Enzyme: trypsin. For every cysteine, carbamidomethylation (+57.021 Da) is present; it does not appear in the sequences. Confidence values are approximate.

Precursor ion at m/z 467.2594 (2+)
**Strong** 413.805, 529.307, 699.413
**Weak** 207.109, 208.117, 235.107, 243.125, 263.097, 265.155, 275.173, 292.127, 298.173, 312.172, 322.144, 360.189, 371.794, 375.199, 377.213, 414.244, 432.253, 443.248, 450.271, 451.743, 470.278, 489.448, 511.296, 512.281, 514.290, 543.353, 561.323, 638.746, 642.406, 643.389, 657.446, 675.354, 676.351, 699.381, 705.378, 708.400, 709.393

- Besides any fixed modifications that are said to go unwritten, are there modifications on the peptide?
  No, nothing to report.

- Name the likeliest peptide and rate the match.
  {"SFGLPSIGR": "98%"}

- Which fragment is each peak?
  y5	529.307
y7	699.413
b3	292.127
y4	432.253
y5-NH3	512.281
b2	235.107
a2	207.109
y5^2	265.155
y5-H2O	511.296
y4-H2O	414.244
int LPS	298.173
y4-NH3^2	208.117

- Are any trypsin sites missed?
  The peptide contains none.

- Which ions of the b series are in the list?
  b2 and b3.

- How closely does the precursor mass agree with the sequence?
  The deviation from the calculated m/z of 467.2613 is -4.0 ppm.